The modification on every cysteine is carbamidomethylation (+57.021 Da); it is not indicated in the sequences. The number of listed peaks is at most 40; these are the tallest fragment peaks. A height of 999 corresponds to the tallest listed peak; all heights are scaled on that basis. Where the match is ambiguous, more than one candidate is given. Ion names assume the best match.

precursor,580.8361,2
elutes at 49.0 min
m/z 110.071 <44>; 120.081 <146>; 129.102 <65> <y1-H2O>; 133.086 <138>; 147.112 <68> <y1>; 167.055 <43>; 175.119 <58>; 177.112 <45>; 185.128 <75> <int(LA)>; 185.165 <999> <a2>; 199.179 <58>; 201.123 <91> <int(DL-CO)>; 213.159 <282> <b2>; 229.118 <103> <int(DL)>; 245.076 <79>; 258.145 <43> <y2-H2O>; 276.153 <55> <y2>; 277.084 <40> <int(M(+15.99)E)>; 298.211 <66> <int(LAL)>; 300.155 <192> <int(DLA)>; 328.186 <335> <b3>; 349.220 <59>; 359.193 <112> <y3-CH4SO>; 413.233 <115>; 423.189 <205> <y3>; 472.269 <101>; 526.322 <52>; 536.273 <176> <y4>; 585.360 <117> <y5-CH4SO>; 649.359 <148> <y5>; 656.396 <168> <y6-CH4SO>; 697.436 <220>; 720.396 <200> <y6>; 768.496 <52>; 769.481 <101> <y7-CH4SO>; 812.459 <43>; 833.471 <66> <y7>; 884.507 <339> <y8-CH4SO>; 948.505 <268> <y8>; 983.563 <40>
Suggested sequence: LVDLALLM(+15.99)EK (very strong)
Chemical formula: C52H93N11O16S; Error: +4.6 ppm; Explained intensity: 77%; Backbone bonds with an ion: 8 of 9; Order not fixed by the main ion series: L1-V2

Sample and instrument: Enzyme: trypsin. Instrument: Q Exactive (fragmentation by HCD).